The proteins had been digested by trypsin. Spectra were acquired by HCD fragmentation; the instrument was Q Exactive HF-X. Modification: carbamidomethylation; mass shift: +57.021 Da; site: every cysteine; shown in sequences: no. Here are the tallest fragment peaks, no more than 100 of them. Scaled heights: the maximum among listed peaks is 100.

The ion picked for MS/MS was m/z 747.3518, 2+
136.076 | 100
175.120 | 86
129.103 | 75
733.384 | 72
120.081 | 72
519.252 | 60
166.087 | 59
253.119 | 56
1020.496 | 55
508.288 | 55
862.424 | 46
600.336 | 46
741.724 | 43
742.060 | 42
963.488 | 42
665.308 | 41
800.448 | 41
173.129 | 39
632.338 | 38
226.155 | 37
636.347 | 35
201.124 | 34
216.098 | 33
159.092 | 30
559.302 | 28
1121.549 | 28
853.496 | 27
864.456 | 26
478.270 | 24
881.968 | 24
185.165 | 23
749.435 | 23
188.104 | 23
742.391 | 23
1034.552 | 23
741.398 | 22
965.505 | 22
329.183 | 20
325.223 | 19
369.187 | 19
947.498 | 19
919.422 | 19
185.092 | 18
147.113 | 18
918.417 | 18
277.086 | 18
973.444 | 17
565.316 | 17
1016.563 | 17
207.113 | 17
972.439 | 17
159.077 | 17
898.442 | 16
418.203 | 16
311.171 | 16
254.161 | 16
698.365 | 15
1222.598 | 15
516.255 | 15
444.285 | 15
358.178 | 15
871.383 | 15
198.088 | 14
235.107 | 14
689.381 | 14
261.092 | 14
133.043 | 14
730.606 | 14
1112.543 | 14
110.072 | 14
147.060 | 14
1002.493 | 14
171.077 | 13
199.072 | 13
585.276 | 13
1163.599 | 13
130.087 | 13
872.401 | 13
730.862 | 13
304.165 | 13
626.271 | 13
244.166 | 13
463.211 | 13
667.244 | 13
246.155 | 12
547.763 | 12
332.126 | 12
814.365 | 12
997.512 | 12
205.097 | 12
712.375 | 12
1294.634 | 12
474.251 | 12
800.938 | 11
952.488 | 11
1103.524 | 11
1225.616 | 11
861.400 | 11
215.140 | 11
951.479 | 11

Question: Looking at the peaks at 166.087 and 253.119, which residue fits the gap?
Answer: It works out to 87.032, which fits serine (S) (residue mass 87.032).

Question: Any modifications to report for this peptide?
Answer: Yes, report oxidation on M10.

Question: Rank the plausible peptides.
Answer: NTIVHAIDTM[Oxidation]ESF 99%

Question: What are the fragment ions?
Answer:
| m/z | ion |
|---|---|
| 166.09 | y1 |
| 253.12 | y2 |
| 216.10 | b2 |
| 329.18 | b3 |
| 565.32 | b5 |
| 636.35 | b6 |
| 749.44 | b7 |
| 864.46 | b8 |
| 965.51 | b9 |
| 1112.54 | b10 |
| 235.11 | y2-H2O |
| 198.09 | b2-H2O |
| 199.07 | b2-NH3 |
| 311.17 | b3-H2O |
| 947.50 | b9-H2O |
| 474.25 | b9-H2O^2 |
| 188.10 | a2 |
| 110.07 | immonium H |
| 120.08 | immonium F |

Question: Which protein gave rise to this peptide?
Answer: Uncharacterized protein (Esi_0006_0221, D8LQP1), residues 375 to 387.